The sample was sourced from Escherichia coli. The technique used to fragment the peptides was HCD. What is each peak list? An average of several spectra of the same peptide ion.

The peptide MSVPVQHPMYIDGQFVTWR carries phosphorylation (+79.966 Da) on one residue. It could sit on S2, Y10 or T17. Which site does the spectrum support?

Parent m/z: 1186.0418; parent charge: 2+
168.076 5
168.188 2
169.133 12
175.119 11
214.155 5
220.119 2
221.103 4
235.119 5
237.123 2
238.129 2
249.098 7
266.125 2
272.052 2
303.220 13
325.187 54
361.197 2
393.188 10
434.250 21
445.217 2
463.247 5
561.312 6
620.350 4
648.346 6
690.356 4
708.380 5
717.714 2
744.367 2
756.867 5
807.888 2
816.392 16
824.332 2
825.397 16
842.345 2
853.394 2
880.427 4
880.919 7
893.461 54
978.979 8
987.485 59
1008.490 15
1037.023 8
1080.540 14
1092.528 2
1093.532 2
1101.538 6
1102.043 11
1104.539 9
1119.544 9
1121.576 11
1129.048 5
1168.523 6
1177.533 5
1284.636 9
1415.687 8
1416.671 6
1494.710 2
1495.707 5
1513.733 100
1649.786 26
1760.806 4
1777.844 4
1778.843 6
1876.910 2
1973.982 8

The residue carrying it is S2: MS[Phospho]VPVQHPMYIDGQFVTWR. On the basis of y13++ at 825.397, y16++ at 987.485 and y13 at 1649.786, the site that fits is S2, not Y10. y7 at 893.461, y16++ at 987.485 and y13 at 1649.786 will fit S2 but will not fit T17.

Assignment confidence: 0.99
Peak annotations:
987.485	y16++
893.461	y7
325.187	internal PVQ
1649.786	y13
825.397	y13++
816.392	y13-H2O++
1008.490	y8
175.119	y1
1121.576	y9
1284.636	y10
1104.539	y9-NH3
1973.982	y16
978.979	y16-NH3++
1037.023	y17++
1415.687	y11
880.919	y14-NH3++
1778.843	y14 iso1
1416.671	y11 iso1
561.312	y4
756.867	y12++
1495.707	y12-NH3
235.119	internal HP
708.380	y5
1177.533	precursor-NH3++
1777.844	y14
1760.806	y14-NH3
880.427	y14-H2O++
266.125	internal QH
1494.710	y12-H2O
445.217	y3-NH3
361.197	y2
238.129	internal QH-CO
1876.910	y15